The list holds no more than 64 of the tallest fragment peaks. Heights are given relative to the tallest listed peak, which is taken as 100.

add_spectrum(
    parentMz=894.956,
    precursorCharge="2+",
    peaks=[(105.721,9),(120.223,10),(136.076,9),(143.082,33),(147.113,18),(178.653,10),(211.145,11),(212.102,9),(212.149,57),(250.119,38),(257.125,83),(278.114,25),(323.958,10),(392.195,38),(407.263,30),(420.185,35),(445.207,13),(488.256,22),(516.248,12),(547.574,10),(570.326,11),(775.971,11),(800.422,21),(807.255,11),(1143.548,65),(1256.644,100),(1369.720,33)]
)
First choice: AANYLLDDIETYFLK
Conf.: confident, 99%
Lower-ranked matches: none found
PTMs: none | Matched intensity: 75% | Bond coverage: 9 of 14 | Protein match: Probable siderophore-binding lipoprotein YfiY (yfiY, O31567) | Location: 309-323 | Taxon: Bacillus subtilis | Neutral mass: 1787.897 Da | Order not fixed by the main ion series: D7-I9, E10-T11, F13-L14
Fragment annotation: immonium Y (136.076), b2+ (143.082), y1+ (147.113), NY-CO internal (250.119), b3+ (257.125), NY internal (278.114), a4+ (392.195), y3+ (407.263), b4+ (420.185), b5-NH3+ (516.248), y4+ (570.326), y6+ (800.422), y9+ (1143.548), y10+ (1256.644), y11+ (1369.720)

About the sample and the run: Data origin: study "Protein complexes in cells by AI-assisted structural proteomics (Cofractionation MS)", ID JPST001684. The sample was sourced from Bacillus subtilis subsp. subtilis str. 168. Recorded for this sample: strain: 168. Enzyme: trypsin. Data acquired on Q Exactive.